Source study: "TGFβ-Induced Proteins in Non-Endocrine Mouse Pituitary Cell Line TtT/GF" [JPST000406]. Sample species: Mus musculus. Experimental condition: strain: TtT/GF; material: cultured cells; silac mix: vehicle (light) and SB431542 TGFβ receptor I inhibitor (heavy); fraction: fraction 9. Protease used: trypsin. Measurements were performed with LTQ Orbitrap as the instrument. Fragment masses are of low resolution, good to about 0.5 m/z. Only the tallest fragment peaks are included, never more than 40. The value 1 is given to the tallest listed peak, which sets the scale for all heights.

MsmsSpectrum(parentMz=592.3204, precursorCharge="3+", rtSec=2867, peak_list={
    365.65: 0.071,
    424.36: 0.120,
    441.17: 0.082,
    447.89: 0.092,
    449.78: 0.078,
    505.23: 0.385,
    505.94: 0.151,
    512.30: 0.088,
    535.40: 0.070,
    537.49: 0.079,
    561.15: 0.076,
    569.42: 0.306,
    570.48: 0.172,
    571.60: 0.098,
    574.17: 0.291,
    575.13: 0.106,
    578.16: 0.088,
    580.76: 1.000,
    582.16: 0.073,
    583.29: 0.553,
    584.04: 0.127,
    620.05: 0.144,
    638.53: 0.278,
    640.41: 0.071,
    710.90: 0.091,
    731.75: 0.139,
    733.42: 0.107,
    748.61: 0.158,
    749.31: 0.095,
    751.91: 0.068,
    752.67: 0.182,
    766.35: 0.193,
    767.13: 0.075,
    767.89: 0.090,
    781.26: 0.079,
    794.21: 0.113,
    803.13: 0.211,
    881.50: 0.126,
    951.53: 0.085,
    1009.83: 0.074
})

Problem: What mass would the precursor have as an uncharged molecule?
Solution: By the relation M = (m/z − 1.00728) × 3, M is 1773.939 Da.

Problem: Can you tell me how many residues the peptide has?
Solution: The peptide has 16 residues.

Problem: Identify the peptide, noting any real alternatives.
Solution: VAIHEAMEQQTISIAK[Label:13C(6)] (confidence 0.99)

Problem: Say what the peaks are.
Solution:
- b9²⁺, 505.23
- b10²⁺, 569.42
- y6, 638.53
- y14²⁺ or b15-H2O²⁺, 803.13
- y7-H2O, 748.61
- b11²⁺, 620.05
- b8, 881.50
- y4, 424.36
- y8²⁺, 447.89
- b13-H2O²⁺, 710.90
- y9²⁺, 512.30
- y10²⁺, 578.16
- b8²⁺, 441.17
- y5, 537.49

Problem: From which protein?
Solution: DNA replication licensing factor MCM5 (Mcm5, P49718), residues 456 to 471.

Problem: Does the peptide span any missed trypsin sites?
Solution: Missed cleavages: none.

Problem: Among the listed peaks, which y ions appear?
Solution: y4, y5, y6, y8, y9 and y10.

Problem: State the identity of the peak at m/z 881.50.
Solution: The ion b8 accounts for m/z 881.50: the first 8 residues (VAIHEAME), charge 1+.